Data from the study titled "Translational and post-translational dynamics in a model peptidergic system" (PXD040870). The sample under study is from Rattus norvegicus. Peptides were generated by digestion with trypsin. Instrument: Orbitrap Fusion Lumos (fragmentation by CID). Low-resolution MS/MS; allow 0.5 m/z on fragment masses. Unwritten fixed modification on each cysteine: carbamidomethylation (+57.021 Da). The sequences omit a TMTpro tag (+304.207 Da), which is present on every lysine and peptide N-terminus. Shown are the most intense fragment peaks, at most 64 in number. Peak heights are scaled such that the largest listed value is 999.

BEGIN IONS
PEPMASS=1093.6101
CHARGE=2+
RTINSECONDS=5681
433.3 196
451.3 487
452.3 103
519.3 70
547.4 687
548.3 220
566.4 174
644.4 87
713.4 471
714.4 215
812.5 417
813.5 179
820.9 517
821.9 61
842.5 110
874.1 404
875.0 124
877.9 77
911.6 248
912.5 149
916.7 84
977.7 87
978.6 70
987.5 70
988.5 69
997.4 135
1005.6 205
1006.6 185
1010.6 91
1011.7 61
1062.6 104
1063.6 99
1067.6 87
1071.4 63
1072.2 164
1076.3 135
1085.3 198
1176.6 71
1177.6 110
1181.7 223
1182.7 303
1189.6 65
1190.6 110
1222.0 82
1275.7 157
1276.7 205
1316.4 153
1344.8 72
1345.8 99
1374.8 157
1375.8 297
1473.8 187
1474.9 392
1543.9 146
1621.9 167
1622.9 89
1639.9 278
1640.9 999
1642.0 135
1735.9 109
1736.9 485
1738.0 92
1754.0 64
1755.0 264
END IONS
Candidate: QNPPTYGNVVVFDK
Estimated probability: 99%
Modifications: only the fixed ones; Chemical formula: C88[13C]14H158N20[15N]4O28; Precursor error: +1.3 ppm; Matched intensity: 56%; Cleavages seen: 12 of 13; Protein match: Complement C1q subcomponent subunit A (C1qa, P31720); Location: 122-135; Measured neutral mass: 2185.206 Da
Annotated peaks: 433.3 b1 | 451.3 y1 | 452.3 y1 isotope | 519.3 a2 | 547.4 b2 | 548.3 b2 isotope | 566.4 y2 | 644.4 b3 | 713.4 y3 | 714.4 y3 isotope | 812.5 y4 | 813.5 y4 isotope | 820.9 y12 2+ | 842.5 b5 | 877.9 y13 2+ | 911.6 y5 | 912.5 y5 isotope | 987.5 b6-H2O | 1005.6 b6 | 1010.6 y6 | 1011.7 y6 isotope | 1062.6 b7 | 1176.6 b8 | 1181.7 y8 | 1275.7 b9 | 1344.8 y9 | 1374.8 b10 | 1473.8 b11 | 1621.9 y12-H2O | 1639.9 y12 | 1735.9 b13 | 1736.9 y13-NH3 | 1738.0 y13-NH3 isotope | 1754.0 y13